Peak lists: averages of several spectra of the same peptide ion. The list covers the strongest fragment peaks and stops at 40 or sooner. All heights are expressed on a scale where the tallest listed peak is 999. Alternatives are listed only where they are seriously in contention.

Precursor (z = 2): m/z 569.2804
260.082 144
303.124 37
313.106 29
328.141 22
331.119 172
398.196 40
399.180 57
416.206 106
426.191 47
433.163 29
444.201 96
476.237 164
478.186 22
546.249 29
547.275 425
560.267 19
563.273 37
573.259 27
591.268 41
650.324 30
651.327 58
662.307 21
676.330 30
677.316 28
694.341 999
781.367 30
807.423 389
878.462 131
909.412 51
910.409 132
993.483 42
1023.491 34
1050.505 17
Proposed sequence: SGDALFASVDR, 99%
Molecular formula: C48H76N14O18
Monoisotopic mass: 1136.5462 Da
Intensity explained: 85%
Backbone bonds with an ion: 7 of 10
Order taken from the database: S8-R11
Matched peaks: 694.341 -> y6, 547.275 -> y5, 807.423 -> y7, 331.119 -> b4, 476.237 -> y4, 260.082 -> b3, 878.462 -> y8, 416.206 -> a5, 444.201 -> b5, 426.191 -> b5-H2O, 993.483 -> y9, 591.268 -> b6, 563.273 -> a6, 303.124 -> a4, 676.330 -> y6-H2O, 313.106 -> b4-H2O, 677.316 -> y6-NH3, 573.259 -> b6-H2O, 662.307 -> b7, 560.267 -> p-H2O++, 1050.505 -> y10

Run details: Organism: Zea mays. Peptides were fragmented with CID.